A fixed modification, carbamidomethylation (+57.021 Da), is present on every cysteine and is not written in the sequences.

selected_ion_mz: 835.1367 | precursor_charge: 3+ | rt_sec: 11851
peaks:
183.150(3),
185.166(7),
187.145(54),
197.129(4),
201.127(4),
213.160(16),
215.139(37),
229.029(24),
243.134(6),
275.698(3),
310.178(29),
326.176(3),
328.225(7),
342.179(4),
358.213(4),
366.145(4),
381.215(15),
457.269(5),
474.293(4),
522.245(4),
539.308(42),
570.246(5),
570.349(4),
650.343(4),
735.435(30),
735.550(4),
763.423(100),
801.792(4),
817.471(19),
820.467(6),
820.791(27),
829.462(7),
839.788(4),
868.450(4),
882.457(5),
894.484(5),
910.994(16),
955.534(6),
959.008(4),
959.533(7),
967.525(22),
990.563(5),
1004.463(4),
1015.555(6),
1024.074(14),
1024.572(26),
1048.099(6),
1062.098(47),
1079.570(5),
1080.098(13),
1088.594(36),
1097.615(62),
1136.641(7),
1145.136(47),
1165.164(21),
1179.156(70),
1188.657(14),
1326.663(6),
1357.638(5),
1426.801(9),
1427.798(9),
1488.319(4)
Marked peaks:
  310.178 y2 +YK
  381.215 y3 +A
  539.308 y9^2
  910.994 y16^2
  967.525 y17^2 +L
  1024.074 y18^2 +I
  1088.594 y19^2 +E
  1145.136 y20^2 +I
  215.139 b2 +TL
  328.225 b3 +I
  457.269 b4 +E
  570.349 b5 +I
  1426.801 b13
  1062.098 b19^2
  1097.615 b20^2 +A
  1179.156 b21^2 +Y
  959.008 y17-NH3^2
  1015.555 y18-NH3^2
  197.129 b2-H2O
  187.145 a2
  829.462 precursor-NH3^3
  243.134 int(IE)
  1024.572 y18^2+i
  1427.798 b13+i
Candidate peptides:
1. TLIEILATRTNAEIRAINEAYK - 90%
Molecular formula: C110H187N31O35 | Monoisotopic mass: 2502.3806 Da | Error: +3.1 ppm | Bonds covered: 9 of 21 | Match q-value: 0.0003 | Neutral mass: 2502.388 Da | Order not fixed by the main ion series: T1-L2, A7-E13, I14-E19

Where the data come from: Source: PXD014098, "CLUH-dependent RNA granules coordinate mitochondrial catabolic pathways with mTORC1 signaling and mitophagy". Species sampled: Mus musculus. The sample: material: primary hepatocytes; genotype: liver-specific Cluh knockout. Peptides were produced with trypsin as the protease. Spectra were recorded on Q Exactive using HCD fragmentation.